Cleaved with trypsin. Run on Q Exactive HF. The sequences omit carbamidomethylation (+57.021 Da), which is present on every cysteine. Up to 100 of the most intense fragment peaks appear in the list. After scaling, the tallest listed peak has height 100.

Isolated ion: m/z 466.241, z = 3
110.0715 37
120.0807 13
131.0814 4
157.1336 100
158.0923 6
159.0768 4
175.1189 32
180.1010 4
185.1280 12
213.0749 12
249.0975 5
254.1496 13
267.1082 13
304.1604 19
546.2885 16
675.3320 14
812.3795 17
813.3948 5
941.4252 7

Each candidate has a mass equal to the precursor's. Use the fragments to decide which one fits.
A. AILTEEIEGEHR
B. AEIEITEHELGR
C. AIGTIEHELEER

Choose C, AIGTIEHELEER. Tally of matched b and y ions: 2 for A, 1 for B and 7 for C.

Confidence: 0.99
Annotated peaks:
157.1336 → a2
110.0715 → imm H
175.1189 → y1
304.1604 → y2
812.3795 → y6
546.2885 → y4
675.3320 → y5
267.1082 → int EH
185.1280 → b2
941.4252 → y7
158.0923 → y1-17
249.0975 → int EH-18
131.0814 → int GT-28
159.0768 → int GT